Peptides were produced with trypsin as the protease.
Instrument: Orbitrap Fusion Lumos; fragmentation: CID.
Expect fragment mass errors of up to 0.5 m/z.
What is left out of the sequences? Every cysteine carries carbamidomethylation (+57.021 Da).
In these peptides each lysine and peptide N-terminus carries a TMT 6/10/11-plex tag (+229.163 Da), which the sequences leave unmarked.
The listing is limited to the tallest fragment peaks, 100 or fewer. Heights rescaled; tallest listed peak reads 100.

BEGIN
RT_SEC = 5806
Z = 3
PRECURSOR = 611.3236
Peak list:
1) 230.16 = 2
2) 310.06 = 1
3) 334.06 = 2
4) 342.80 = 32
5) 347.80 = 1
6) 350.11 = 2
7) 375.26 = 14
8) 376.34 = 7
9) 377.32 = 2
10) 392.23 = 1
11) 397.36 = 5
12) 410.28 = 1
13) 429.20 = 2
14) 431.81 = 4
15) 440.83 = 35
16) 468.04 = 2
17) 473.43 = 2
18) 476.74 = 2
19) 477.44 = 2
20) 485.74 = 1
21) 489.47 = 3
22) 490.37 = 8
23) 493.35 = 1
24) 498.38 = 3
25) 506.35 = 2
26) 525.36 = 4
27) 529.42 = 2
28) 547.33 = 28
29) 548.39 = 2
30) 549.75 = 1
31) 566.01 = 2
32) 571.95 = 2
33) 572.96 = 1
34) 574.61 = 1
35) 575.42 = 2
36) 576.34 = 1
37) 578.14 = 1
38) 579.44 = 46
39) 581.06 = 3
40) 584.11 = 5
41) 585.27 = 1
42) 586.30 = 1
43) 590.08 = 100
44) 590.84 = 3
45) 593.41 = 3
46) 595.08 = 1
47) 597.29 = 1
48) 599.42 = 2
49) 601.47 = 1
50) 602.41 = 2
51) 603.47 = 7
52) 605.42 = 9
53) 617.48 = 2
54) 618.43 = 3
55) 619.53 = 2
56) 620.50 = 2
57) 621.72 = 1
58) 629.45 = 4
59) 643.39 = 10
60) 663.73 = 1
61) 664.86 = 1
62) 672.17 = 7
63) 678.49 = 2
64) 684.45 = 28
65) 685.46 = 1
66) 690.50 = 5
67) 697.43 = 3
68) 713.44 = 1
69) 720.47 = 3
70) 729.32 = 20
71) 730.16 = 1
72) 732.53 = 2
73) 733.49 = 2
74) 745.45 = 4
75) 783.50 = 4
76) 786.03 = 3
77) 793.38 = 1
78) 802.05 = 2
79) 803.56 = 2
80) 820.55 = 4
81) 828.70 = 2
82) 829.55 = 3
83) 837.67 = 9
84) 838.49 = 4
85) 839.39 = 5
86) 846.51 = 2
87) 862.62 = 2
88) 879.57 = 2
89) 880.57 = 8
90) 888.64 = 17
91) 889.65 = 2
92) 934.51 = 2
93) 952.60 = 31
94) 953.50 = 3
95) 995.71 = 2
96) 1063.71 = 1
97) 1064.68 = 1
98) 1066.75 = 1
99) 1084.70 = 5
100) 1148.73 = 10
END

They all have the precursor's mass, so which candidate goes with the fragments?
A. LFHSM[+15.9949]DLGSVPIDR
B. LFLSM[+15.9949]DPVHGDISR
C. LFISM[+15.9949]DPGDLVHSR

Option B.

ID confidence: very strong
Annotation: 375.26: y3; 547.33: y5; 684.45: y6; 342.80: y6 2+; 783.50: y7; 880.57: y8; 440.83: y8 2+; 498.38: y9 2+; 571.95: y10 2+; 745.45: y13 2+; 603.47: b3; 690.50: b4; 837.67: b5; 952.60: b6; 525.36: b7 2+; 1148.73: b8; 643.39: b9 2+; 729.32: b11 2+; 786.03: b12 2+; 829.55: b13 2+; 529.42: y5-H2O; 431.81: y8-H2O 2+; 720.47: b11-H2O 2+; 490.37: y4 or b2; 605.42: p-H2O 3+; 548.39: y5 isotope; 685.46: y6 isotope; 838.49: b5 isotope; 953.50: b6 isotope